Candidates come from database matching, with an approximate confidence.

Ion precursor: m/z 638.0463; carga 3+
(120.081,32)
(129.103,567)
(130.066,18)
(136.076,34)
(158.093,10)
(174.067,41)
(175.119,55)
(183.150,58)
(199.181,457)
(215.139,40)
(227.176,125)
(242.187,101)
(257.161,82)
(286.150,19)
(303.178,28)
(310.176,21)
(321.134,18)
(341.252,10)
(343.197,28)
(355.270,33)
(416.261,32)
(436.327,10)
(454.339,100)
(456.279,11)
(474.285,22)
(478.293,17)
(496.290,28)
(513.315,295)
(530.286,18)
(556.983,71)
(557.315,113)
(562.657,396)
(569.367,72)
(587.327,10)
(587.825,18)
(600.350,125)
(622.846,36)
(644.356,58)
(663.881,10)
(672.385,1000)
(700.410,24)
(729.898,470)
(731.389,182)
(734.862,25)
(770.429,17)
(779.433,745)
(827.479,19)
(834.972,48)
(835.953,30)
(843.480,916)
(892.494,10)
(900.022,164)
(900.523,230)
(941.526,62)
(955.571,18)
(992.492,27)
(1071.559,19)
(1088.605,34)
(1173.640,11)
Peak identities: y1 (175.12), y3 (303.18), y4 (416.26), y5 (513.32), y5++ (257.16), y6 (644.36), y7 (731.39), y9 (941.53), y11++ (622.85), y12++ (672.39), y13++ (729.90), y14++ (779.43), y15++ (843.48), y15+++ (562.66), y16++ (900.02), y16+++ (600.35), b2 (227.18), b3 (355.27), b4 (454.34), b5 (569.37), b12++ (700.41), y1-NH3 (158.09), y3-NH3 (286.15), y5-NH3 (496.29), y10-NH3 (1071.56), y14-H2O++ (770.43), y15-NH3++ (834.97), b4-H2O (436.33), a2 (199.18), LK internal (242.19), LKV internal (341.25), KVD internal (343.20), LKVD internal (456.28), immonium F (120.08), y16++ M+1 (900.52)
Candidate peptides:
1. ILKVDVRFPLSMPLGAR (confidence 99%)
Modified residues: none
Molecular formula: C88H150N24O21S
Monoisotopic mass: 1911.1128 Da
Error: +2.2 ppm
Backbone bonds with an ion: 13 of 16
Protein: Aurora kinase C (AURKC, Q9UQB9)
Location: 251-267
Neutral mass: 1911.117 Da

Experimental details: Sample species: Homo sapiens. Proteolysis: trypsin. Fragmentation by HCD.